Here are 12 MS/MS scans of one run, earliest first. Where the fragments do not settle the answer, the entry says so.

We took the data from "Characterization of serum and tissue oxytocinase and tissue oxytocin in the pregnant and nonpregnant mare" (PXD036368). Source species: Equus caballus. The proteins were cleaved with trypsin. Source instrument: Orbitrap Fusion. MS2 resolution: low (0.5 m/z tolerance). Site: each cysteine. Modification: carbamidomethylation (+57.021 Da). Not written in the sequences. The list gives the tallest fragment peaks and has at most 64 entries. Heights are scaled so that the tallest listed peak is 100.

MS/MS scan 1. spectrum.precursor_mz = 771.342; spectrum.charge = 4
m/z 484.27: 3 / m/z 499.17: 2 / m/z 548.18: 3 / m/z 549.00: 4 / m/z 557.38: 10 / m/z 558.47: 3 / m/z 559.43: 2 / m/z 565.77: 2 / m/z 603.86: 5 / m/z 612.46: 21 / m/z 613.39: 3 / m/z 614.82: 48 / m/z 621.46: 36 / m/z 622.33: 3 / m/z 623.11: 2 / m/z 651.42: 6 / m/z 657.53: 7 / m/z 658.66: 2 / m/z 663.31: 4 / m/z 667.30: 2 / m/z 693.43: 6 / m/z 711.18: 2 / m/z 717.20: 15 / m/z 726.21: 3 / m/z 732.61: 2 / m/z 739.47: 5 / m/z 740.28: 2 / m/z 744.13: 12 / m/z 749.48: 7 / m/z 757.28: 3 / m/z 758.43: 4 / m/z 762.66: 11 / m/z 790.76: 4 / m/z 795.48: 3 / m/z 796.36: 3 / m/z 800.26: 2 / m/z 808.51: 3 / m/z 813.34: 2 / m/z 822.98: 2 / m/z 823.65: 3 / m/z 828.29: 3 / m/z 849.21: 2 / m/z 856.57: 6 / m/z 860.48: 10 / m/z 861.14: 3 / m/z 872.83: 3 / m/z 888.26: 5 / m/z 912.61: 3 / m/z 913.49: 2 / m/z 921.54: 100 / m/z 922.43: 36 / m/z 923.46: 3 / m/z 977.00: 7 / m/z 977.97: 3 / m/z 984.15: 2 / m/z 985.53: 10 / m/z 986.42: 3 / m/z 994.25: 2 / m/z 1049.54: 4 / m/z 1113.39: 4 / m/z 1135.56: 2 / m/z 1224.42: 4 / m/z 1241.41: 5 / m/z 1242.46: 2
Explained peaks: y14^2 at 744.13, y15^2 at 808.51, y16^2 at 872.83, y17^2 at 921.54, y17^3 at 614.82, y20^2 at 1049.54, b8 at 813.34, b12 at 1113.39, b12^2 at 557.38, b13 at 1241.41, b13^2 at 621.46, b5-NH3 at 499.17, b13-H2O^2 at 612.46, b13 iso1 at 1242.46
Best candidate: QGSKDPAEGDGAQPEETPGDGDKPEETQGR (90%)
Cleavages seen: 7 of 29; Source protein: Neutral alpha-glucosidase AB (GANAB, F7C4H8); Precursor neutral mass: 3081.339 Da; Residues the ladder does not order: Q1-E8, G9-D10, G11-A12, T17-R30

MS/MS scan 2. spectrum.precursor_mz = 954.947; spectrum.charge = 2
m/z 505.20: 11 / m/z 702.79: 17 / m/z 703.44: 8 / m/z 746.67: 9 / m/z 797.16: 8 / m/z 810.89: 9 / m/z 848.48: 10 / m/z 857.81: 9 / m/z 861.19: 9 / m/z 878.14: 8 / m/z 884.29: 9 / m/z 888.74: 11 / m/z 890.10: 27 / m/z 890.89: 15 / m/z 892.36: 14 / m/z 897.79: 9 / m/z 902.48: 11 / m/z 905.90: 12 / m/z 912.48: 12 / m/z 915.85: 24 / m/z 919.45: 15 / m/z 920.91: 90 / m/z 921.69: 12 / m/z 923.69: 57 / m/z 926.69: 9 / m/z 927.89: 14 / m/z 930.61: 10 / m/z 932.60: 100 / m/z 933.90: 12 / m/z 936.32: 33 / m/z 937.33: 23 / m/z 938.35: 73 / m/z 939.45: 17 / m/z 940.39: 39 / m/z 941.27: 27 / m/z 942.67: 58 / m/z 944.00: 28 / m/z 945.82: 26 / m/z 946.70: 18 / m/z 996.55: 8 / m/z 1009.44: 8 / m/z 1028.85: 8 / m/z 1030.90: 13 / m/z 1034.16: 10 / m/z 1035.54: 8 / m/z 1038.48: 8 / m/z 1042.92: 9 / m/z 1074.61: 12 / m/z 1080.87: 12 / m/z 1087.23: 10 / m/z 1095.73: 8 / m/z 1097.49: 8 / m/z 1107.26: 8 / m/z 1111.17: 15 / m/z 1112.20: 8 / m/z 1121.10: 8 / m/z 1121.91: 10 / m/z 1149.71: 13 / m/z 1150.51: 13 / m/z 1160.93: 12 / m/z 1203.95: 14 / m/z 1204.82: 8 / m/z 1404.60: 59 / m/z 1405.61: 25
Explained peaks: y10 at 1035.54, y11 at 1149.71, y14^2 at 702.79, b5 or y5 at 505.20, y14 or b14 at 1404.60, precursor-H2O^2 at 945.82
Best candidate: STQTSPGTNEQSSVTASAR (90%)
Cleavages seen: 3 of 18; Precursor neutral mass: 1907.879 Da; Residues the ladder does not order: S1-S5, P6-T8, E10-R19

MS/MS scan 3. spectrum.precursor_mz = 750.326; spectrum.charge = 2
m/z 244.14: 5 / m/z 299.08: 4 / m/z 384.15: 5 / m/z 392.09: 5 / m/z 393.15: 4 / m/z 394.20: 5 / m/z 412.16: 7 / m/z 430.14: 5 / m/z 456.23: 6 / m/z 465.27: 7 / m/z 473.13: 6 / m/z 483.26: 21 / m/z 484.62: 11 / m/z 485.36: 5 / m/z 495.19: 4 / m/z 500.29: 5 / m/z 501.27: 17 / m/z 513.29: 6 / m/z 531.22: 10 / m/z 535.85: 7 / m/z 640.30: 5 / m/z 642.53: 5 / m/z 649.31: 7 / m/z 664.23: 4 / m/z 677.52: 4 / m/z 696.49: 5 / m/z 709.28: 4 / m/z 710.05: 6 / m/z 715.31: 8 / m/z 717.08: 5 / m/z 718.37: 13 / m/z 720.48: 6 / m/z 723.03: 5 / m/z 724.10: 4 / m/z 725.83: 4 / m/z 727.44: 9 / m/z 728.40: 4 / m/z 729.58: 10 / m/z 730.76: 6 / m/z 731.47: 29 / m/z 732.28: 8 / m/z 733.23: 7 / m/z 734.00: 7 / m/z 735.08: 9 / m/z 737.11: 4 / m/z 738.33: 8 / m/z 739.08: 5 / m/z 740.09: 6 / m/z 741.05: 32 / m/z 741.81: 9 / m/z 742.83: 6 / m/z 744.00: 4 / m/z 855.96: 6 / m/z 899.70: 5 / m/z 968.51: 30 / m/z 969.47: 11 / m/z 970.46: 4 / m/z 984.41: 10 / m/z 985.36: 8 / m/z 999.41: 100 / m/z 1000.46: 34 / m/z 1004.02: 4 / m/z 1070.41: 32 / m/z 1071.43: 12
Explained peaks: y6 at 640.30, y9 at 999.41, y10 at 1070.41, b5 at 430.14, b6 at 501.27, y2-H2O at 244.14, y7-NH3 at 738.33, b4-H2O at 299.08, b5-H2O at 412.16, b6-H2O at 483.26, b8-H2O at 727.44, a6 at 473.13, precursor-H2O^2 at 741.05, b8-H2O iso1 at 728.40, y9 iso1 at 1000.46, y10 iso1 at 1071.43
Best candidate: SDGGLAPM(ox)DSFSGSR (90%)
Cleavages seen: 3 of 14; Source protein: 5-oxoprolinase, ATP-hydrolysing (OPLAH, A0A9L0RMX3); Precursor neutral mass: 1498.637 Da; Residues the ladder does not order: S1-L5, P7-D9, S10-R15

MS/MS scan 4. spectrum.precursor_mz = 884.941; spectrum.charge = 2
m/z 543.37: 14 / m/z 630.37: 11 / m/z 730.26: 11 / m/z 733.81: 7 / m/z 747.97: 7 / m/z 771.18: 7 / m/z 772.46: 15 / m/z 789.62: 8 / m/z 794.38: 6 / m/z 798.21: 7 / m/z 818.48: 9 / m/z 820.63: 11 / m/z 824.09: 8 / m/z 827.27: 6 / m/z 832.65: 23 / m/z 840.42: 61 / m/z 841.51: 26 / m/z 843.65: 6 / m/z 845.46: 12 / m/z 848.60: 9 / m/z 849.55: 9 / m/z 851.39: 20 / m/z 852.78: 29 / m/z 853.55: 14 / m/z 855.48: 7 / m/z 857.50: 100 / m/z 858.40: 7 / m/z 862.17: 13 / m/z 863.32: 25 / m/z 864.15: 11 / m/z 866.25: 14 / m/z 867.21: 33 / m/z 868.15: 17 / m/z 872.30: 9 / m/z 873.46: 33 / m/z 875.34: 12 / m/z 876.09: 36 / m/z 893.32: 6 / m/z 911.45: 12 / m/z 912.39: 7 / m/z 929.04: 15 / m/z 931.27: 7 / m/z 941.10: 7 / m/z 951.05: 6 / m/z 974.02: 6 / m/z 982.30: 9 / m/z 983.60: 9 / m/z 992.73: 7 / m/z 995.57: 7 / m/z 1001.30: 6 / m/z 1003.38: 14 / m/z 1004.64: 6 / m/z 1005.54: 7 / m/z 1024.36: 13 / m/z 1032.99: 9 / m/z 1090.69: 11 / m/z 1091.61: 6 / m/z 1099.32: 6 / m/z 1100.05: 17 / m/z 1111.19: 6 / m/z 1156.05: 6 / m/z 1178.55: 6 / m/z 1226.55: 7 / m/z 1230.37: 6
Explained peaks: y5 at 543.37, y6 at 630.37, y8 at 840.42, y9 at 1003.38, y10 at 1090.69, b13 at 1226.55, precursor-H2O^2 at 876.09, y10 iso1 at 1091.61
Best candidate: SSSVGSSSSYPISPAVTR (90%)
Cleavages seen: 5 of 17; Source protein: Plectin (PLEC, A0A9L0RSR0); Precursor neutral mass: 1767.867 Da; Residues the ladder does not order: S1-S8, P11-I12, P14-R18

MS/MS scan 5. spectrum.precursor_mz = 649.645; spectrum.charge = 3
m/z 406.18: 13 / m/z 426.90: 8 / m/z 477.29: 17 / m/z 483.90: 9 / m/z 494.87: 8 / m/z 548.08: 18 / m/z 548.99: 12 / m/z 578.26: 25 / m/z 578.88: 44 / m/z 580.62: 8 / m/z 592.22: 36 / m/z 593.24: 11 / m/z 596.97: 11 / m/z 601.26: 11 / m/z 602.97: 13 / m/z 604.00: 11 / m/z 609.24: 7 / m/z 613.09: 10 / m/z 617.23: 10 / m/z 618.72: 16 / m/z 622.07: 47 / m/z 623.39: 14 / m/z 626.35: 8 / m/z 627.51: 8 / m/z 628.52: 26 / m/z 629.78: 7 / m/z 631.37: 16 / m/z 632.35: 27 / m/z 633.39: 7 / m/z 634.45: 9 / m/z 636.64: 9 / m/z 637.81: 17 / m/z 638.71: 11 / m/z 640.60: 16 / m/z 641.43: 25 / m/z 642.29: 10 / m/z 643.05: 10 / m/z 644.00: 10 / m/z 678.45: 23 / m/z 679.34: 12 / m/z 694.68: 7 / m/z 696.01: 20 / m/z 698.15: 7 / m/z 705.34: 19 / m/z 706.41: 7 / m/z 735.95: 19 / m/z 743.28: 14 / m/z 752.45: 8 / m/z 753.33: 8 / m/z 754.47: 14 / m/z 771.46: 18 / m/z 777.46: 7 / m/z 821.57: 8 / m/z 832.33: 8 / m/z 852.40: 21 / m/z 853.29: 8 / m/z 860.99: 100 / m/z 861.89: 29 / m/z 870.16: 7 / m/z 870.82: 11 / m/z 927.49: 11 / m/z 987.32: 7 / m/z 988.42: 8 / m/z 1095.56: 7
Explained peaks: y3 at 406.18, y4 at 477.29, y5 at 592.22, y6 at 705.34, y7 at 852.40, y7^2 at 426.90, y12^2 at 754.47, y13^2 at 832.33, y14^2 at 860.99, b8^2 at 483.90, b9 at 1095.56, b10^2 at 622.07, b11^2 at 678.45, b12^2 at 735.95, b13^2 at 771.46, y10^2 or b10-H2O^2 at 613.09, precursor-H2O^3 at 644.00, y5 iso1 at 593.24, y7 iso1 at 853.29
Best candidate: LIGRPWNEEM(ox)LDAACR (99%)
Cleavages seen: 9 of 15; Precursor neutral mass: 1945.913 Da; Residues the ladder does not order: P5-E8, A14-R16

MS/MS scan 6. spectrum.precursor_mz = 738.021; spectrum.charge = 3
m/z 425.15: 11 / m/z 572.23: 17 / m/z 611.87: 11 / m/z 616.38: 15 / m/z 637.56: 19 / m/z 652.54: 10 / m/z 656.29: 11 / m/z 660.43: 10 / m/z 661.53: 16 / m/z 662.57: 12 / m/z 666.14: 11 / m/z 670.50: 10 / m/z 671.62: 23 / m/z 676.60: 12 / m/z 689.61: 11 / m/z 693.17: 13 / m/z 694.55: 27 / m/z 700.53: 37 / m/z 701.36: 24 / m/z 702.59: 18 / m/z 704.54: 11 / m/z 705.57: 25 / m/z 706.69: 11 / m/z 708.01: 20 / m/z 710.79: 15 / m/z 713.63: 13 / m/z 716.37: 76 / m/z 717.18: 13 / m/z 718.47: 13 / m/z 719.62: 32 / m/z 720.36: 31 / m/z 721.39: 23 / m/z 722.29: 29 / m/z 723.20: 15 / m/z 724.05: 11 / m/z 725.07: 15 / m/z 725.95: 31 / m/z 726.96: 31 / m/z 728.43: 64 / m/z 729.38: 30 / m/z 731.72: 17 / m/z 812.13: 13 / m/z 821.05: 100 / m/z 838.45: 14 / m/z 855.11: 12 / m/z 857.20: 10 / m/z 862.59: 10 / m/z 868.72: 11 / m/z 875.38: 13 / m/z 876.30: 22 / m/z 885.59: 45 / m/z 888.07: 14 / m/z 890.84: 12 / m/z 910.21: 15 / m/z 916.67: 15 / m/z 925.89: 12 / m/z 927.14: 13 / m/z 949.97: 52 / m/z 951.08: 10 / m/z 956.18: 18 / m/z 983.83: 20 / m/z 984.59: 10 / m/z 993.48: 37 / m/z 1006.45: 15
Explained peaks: y6 at 616.38, y12^2 at 637.56, y17^2 at 821.05, y18^2 at 885.59, y19^2 at 949.97, y20^2 at 993.48, y21^3 at 700.53, b5 at 572.23, b13^2 at 670.50, b7-H2O at 722.29, b7-H2O iso1 at 723.20
Best candidate: (ac)-ALSEEPAAGAREDGAEEGALAR (99%)
Cleavages seen: 8 of 21; Source protein: Tubulin-specific chaperone D (TBCD, A0A9L0T322); Precursor neutral mass: 2211.041 Da; Residues the ladder does not order: P6-A10, R11-D13, G14-E16, E17-R22

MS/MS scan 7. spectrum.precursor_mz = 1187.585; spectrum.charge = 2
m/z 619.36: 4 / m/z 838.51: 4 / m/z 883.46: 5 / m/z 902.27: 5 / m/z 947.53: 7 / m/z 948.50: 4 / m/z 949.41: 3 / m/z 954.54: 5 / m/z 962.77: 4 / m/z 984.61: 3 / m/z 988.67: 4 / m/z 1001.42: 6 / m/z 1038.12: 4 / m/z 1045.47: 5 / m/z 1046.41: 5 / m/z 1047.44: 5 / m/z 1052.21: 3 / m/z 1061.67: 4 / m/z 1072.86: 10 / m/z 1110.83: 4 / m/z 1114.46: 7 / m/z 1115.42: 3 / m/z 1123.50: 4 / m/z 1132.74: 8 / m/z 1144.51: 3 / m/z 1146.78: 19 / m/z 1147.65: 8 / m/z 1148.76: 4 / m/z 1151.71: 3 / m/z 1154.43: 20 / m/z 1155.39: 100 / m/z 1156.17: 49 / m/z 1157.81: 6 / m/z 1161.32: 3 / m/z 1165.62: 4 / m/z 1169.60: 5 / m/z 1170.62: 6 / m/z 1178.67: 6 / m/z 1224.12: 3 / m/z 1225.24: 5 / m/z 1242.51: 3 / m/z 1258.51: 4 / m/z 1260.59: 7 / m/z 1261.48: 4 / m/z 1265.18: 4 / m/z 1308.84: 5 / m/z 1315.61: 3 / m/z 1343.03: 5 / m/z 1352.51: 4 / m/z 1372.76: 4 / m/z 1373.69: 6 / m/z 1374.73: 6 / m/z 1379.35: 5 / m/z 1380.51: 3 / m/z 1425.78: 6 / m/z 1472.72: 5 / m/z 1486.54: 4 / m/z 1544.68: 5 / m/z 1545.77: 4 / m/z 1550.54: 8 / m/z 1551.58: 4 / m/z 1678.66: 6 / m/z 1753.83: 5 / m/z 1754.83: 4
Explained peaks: y6 at 902.27, y7 at 1001.42, y8 at 1114.46, y9 at 1242.51, y12 at 1550.54, y13 at 1678.66, b12 at 1260.59, b13 at 1373.69, b14 at 1472.72, y8 iso1 at 1115.42, b12 iso1 at 1261.48, b13 iso1 at 1374.73, y12 iso1 at 1551.58
Best candidate: LGEVALLQGNHQIVEM(ox)CYQR (99%)
Cleavages seen: 6 of 19; Source protein: Coatomer subunit alpha (COPA, A0A3Q2HWW0); Precursor neutral mass: 2373.155 Da; Residues the ladder does not order: L1-L7, G9-H11, E15-R20

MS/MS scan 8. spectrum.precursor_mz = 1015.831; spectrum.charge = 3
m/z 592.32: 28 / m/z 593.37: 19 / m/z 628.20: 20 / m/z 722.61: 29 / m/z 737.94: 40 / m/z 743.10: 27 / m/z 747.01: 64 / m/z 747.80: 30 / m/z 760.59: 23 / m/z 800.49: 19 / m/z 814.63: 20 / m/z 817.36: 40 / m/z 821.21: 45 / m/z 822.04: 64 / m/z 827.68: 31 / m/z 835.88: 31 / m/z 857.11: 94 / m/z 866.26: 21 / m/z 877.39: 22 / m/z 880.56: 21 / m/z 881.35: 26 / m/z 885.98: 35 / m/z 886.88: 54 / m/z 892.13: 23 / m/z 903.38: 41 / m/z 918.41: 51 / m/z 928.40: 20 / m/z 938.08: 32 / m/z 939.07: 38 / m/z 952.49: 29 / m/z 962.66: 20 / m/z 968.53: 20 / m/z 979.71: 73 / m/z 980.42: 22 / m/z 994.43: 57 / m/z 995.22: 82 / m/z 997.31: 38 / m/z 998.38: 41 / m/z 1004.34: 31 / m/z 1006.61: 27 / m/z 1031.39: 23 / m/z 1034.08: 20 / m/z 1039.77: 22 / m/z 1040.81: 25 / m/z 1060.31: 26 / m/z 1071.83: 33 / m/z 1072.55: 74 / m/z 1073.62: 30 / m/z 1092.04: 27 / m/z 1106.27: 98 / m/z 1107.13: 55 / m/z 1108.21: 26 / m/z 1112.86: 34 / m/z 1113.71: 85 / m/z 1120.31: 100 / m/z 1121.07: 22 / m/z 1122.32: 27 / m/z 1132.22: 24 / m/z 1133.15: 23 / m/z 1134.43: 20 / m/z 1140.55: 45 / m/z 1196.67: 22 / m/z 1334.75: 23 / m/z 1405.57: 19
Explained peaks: y7 at 817.36, y8 at 918.41, y9 at 1031.39, y13^2 at 722.61, y16^2 at 885.98, y21^2 at 1140.55, b7 at 903.38, b25^3 at 939.07, b16-H2O^2 at 892.13
Best candidate: VYVYLQHPAGM(ox)EPTPTLTLTGHDEFGR (90%)
Cleavages seen: 8 of 26; Source protein: Integrin subunit alpha 5 (ITGA5, A0A5F5PIJ7); Precursor neutral mass: 3044.471 Da; Residues the ladder does not order: V1-Q6, P8-M11, E12-T14, P15-T18, G21-F25, G26-R27

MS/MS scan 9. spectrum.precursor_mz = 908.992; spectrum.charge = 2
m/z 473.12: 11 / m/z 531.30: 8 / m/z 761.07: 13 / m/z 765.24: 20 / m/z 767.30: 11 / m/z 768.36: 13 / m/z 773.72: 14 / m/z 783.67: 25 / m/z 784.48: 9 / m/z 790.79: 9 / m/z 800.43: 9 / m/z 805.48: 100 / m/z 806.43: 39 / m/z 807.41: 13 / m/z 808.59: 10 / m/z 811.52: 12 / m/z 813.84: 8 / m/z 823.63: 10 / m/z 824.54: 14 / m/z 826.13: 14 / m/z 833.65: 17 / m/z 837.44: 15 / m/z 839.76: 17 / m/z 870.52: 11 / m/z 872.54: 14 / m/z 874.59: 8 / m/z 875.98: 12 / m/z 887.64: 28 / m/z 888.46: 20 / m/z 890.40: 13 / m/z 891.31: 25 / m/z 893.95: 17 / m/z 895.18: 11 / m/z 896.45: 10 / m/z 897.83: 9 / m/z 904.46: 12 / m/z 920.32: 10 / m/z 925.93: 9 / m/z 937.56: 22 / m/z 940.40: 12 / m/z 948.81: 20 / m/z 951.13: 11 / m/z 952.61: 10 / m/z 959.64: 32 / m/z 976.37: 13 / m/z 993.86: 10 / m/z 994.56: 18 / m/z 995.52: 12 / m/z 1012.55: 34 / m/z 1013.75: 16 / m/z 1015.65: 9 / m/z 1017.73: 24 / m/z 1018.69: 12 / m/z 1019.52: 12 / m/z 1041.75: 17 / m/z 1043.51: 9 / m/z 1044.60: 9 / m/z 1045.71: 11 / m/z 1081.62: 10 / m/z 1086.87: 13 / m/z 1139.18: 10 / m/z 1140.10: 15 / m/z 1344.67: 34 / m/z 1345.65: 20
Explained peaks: y7 at 805.48, y8 at 904.46, y9 at 1017.73, y12 at 1344.67, b5 at 473.12, b8 at 800.43, b10 at 1012.55, b9-NH3 at 896.45, b10-H2O at 994.56, y7 iso1 at 806.43, y9 iso1 at 1018.69, y12 iso1 at 1345.65
Best candidate: VASTNPTELVPYGLSLR (90%)
Cleavages seen: 4 of 16; Source protein: Integrin beta (ITGB4, A0A9L0RKR0); Precursor neutral mass: 1815.969 Da; Residues the ladder does not order: V1-N5, P6-E8, P11-R17

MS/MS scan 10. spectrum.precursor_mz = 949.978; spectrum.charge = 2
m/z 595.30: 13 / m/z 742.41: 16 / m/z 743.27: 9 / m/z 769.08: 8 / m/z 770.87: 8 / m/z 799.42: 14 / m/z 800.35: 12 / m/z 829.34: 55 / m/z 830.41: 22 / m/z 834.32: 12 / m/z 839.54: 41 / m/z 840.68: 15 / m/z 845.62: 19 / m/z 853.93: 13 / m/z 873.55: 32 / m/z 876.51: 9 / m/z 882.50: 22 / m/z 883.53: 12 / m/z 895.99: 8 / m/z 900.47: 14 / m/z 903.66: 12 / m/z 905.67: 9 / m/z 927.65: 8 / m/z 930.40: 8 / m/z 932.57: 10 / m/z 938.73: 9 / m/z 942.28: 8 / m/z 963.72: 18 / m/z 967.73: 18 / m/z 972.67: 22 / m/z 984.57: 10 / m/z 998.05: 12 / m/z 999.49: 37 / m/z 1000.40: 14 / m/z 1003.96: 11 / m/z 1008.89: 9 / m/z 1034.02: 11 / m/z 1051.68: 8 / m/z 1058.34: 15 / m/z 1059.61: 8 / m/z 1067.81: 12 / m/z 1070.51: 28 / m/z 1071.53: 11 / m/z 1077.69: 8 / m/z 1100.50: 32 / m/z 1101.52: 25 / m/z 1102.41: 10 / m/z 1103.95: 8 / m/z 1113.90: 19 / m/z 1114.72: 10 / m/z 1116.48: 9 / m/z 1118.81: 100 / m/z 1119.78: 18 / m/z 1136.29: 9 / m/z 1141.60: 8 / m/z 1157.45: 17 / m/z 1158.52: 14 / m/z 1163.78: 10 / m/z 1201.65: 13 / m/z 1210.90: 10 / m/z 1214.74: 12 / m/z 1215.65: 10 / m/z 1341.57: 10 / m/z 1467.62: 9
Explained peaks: y4 at 595.30, y5 at 742.41, y6 at 829.34, y8 at 999.49, y9 at 1100.50, y11 at 1341.57, b7 at 799.42, b8 at 900.47, b10 at 1070.51, b8-H2O at 882.50, y5 iso1 at 743.27, y6 iso1 at 830.41, b8-H2O iso1 at 883.53, y8 iso1 at 1000.40, b10 iso1 at 1071.53, y9 iso1 at 1101.52
Best candidate: ITDVEQITGLSFYQER (99%)
Cleavages seen: 6 of 15; Source protein: Ectonucleotide pyrophosphatase/phosphodiesterase family member 1 (ENPP1, A0A9L0T152); Precursor neutral mass: 1897.941 Da; Residues the ladder does not order: I1-E5, Q6-I7, G9-L10, Y13-R16

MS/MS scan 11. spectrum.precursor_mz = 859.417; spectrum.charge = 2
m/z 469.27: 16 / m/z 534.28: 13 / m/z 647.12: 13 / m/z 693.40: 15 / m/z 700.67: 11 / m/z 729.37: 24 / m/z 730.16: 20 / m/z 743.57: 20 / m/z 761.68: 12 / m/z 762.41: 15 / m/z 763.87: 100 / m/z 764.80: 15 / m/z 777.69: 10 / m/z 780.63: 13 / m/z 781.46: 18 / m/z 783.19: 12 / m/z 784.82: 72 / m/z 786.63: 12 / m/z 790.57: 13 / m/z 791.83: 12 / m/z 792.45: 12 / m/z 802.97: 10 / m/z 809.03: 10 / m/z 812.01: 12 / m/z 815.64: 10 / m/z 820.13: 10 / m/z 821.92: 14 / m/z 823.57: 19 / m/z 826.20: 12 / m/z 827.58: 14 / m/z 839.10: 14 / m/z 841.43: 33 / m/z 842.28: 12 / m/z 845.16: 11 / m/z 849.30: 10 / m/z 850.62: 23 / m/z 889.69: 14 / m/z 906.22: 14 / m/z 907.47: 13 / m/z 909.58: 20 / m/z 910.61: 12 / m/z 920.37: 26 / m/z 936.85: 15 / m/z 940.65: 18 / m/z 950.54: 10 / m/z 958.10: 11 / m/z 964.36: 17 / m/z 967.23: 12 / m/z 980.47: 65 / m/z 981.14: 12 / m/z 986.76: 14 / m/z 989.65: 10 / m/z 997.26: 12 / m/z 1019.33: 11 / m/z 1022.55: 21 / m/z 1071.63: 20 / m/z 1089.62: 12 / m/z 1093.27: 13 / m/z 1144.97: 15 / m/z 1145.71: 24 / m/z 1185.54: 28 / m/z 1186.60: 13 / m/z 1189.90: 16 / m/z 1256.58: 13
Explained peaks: y5 at 534.28, y7 at 762.41, y8 at 909.58, y9 at 1022.55, y10 at 1185.54, y11 at 1256.58, y14^2 at 802.97, b9 at 1071.63, b7-NH3 at 792.45, precursor-H2O^2 at 850.62, y8 iso1 at 910.61, y10 iso1 at 1186.60
Best candidate: LFSNAYLM(ox)DLGGCLK (99%)
Cleavages seen: 8 of 14; Source protein: Aldehyde dehydrogenase 1A1 (ALDH1A1, P15437); Precursor neutral mass: 1716.819 Da; Residues the ladder does not order: F2-N4, G11-K15

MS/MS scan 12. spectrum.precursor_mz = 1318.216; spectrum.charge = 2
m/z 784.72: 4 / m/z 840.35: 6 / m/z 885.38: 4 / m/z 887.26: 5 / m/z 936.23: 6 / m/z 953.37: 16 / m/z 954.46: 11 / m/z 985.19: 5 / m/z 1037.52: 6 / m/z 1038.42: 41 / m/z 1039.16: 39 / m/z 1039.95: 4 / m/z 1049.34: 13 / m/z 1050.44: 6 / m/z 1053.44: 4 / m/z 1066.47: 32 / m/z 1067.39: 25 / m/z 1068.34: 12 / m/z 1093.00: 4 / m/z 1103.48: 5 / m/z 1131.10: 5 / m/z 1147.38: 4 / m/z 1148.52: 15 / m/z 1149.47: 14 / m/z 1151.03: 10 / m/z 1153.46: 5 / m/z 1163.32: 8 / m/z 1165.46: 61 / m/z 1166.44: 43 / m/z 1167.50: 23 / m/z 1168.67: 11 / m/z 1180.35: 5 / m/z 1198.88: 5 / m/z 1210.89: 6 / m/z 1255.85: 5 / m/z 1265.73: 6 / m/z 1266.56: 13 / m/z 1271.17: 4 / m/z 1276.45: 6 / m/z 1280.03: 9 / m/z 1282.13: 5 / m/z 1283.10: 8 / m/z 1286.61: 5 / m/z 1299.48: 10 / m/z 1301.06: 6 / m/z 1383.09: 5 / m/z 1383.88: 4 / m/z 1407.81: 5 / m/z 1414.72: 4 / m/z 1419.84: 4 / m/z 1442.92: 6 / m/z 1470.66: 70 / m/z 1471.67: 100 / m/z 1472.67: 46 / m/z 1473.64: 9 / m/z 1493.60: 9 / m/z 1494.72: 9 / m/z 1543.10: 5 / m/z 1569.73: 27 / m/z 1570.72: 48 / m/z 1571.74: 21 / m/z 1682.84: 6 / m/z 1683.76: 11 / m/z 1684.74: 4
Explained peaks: y12 at 1286.61, y14 at 1470.66, y15 at 1569.73, y16 at 1682.84, b9 at 953.37, b10 at 1066.47, b11 at 1165.46, b9-NH3 at 936.23, b10-NH3 at 1049.34, b11-H2O at 1147.38, b11-NH3 at 1148.52, a10 at 1038.42, b10-NH3 iso1 at 1050.44, b10 iso1 at 1067.39, b11 iso1 at 1166.44
Best candidate: NADPAELELIVPSPAFILTAESLPK (60%)
Precursor neutral mass: 2634.417 Da